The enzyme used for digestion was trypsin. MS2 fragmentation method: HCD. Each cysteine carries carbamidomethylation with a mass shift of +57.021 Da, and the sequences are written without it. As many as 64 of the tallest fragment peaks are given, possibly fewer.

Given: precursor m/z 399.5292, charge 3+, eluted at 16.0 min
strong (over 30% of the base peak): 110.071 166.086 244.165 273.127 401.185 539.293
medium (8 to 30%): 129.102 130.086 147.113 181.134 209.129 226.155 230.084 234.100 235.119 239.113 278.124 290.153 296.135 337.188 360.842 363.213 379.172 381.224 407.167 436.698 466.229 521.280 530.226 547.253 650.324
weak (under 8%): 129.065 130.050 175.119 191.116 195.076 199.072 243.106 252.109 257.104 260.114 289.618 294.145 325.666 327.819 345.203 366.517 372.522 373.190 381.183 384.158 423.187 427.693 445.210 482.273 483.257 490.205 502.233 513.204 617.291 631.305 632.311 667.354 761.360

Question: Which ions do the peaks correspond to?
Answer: 147.113 y1, 244.165 y2, 381.224 y3, 191.116 y3++, 482.273 y4, 539.293 y5, 667.354 y6, 273.127 b2, 401.185 b3, 530.226 b4, 129.102 y1-H2O, 130.086 y1-NH3, 226.155 y2-H2O, 363.213 y3-H2O, 521.280 y5-H2O, 650.324 y6-NH3, 325.666 y6-NH3++, 384.158 b3-NH3, 513.204 b4-NH3, 373.190 a3, 502.233 a4, 235.119 internal-HP, 239.113 internal-TH, 278.124 internal-GTH-H2O, 296.135 internal-GTH, 110.071 imm. H

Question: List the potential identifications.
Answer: {"[Acetyl]-VMQEQGTHPK": "high, 99%"}

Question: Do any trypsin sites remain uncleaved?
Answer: There are none.

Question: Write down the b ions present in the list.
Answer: b2, b3 and b4.